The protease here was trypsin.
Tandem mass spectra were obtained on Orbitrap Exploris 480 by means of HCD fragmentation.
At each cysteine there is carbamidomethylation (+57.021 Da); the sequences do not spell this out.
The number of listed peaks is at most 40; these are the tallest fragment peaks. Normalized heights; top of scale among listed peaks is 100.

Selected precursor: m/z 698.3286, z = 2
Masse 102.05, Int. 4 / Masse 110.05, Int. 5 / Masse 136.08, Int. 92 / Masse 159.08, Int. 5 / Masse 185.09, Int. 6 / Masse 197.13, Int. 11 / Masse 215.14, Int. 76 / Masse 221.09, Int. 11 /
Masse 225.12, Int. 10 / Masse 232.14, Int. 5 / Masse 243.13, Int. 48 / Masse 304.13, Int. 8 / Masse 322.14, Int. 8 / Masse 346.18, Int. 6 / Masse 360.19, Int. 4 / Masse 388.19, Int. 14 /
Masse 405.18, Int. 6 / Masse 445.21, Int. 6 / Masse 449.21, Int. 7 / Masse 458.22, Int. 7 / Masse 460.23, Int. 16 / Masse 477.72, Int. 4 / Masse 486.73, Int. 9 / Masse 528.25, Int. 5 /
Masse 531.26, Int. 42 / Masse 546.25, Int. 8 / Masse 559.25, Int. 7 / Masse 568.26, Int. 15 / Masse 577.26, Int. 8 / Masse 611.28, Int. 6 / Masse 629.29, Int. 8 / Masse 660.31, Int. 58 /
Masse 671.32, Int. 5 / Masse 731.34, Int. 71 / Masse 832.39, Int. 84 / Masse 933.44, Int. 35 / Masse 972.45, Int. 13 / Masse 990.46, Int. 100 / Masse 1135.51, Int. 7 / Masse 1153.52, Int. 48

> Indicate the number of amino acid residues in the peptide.
13 residues long.

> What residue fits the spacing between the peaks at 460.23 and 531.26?
Observed difference: 71.03. Matching residue: alanine (A). Residue mass: 71.04.

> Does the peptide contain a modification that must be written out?
Modifications to report: none.

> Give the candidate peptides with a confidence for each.
ELYGTTAEANNGR, 99%

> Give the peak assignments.
a1 at 102.05; immonium Y at 136.08; internal GT at 159.08; a2 at 215.14; internal YG at 221.09; b2-H2O at 225.12; y2 at 232.14; b2 at 243.13; y6-NH3²⁺ at 322.14; y3 at 346.18; b3-H2O at 388.19; b4-H2O at 445.21; y9-H2O²⁺ at 458.22; y4 at 460.23; y10-H2O²⁺ at 486.73; y5 at 531.26; b5-H2O at 546.25; y11-H2O²⁺ at 568.26; y11²⁺ at 577.26; y6 at 660.31; y7 at 731.34; y8 at 832.39; y9 at 933.44; y10-H2O at 972.45; y10 at 990.46; y11-H2O at 1135.51; y11 at 1153.52